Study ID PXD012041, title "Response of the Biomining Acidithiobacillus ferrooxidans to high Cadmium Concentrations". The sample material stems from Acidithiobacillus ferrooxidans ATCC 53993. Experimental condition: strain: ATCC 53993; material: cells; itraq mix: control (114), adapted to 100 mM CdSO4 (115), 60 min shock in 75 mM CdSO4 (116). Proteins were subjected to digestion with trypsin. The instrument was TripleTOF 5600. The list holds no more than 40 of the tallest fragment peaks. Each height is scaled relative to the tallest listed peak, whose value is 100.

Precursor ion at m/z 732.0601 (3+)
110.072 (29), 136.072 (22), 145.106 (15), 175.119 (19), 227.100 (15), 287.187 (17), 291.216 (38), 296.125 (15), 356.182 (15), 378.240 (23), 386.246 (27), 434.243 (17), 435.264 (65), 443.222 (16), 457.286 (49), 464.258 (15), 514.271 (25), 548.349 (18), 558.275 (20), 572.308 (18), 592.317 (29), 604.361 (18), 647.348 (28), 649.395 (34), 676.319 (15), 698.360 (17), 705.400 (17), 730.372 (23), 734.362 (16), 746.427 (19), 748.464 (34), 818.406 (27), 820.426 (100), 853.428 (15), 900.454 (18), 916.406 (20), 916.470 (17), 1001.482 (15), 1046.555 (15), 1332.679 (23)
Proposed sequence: (itraq4)-YGVQLDPESEAIVTIGSK(itraq4)
Match probability: 99%
Modified residues: an iTRAQ 4-plex tag on the N-terminus and an iTRAQ 4-plex tag on K18
Chemical formula: C92[13C]6H160N22[15N]2O32
Precursor error: -8.6 ppm
Explained intensity: 44%
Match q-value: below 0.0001
Measured neutral mass: 2193.158 Da
Order not fixed by the main ion series: Y1-V3, P7-I12
Matched peaks: {"291.216": "y(1)", "378.240": "y(2)", "435.264": "y(3)", "548.349": "y(4)", "649.395": "y(5)", "748.464": "y(6)", "464.258": "b(3)", "592.317": "b(4)", "705.400": "b(5)", "820.426": "b(6)", "900.454": "b(7)-NH3", "227.100": "internal PE", "136.072": "imm. Y"}